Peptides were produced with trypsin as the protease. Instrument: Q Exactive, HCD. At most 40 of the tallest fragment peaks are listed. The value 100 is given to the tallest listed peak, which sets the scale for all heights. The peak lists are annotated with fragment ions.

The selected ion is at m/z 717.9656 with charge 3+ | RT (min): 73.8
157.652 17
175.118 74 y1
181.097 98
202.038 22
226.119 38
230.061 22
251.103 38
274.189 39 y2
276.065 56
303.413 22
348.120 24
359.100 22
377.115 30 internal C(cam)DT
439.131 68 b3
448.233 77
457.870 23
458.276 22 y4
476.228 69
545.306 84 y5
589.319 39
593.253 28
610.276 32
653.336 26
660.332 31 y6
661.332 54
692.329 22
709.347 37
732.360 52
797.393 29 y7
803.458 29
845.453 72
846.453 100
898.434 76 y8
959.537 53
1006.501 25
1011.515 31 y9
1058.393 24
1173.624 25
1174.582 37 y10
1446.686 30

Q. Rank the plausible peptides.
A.
- YC(cam)DYC(cam)DTYLTHDSPSVR (99%)